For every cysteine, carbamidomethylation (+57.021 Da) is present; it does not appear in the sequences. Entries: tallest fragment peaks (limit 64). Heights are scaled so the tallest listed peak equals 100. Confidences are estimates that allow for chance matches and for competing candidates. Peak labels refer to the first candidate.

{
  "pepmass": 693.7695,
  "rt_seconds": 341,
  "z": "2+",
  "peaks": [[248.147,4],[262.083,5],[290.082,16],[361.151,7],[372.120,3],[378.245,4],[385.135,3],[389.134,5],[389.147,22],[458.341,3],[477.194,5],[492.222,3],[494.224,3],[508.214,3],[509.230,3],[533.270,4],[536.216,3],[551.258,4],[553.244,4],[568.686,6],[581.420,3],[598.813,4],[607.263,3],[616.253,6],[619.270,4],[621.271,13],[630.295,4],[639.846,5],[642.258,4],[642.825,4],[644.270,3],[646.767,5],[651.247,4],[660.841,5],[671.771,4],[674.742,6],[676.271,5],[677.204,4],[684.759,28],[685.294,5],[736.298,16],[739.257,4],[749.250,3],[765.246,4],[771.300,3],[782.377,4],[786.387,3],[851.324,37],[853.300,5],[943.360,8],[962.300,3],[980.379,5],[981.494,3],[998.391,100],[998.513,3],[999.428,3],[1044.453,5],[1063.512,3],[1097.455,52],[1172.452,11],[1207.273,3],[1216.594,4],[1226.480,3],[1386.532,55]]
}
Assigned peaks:
492.222,y4+
621.271,y5+ +E
736.298,y6+ +D
851.324,y7+ +D
998.391,y8+ +F
1097.455,y9+ +V
290.082,b2+ +CE
389.147,b3+ +V
536.216,b4+ +F
651.247,b5+ +D
980.379,y8-H2O+
262.083,a2+
361.151,a3+
684.759,precursor-H2O++
1386.532,precursor+
477.194,internal-VFDD
Suggested sequence: CEVFDDEEESK
Confidence: high
Chemical formula: C56H83N13O26S
Calculated mass: 1385.5293 Da
Mass error: -3.5 ppm
Intensity explained: 66%
Cleavages seen: 6 of 10
From protein: Cilia- and flagella-associated protein 36 (Cfap36, Q8C6E0)
Location: 37-47
Order taken from the database: C1-E2, E8-K11

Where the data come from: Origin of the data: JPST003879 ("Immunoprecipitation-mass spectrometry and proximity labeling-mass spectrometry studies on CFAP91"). The material is from Mus musculus. Digestion of the proteins employed trypsin.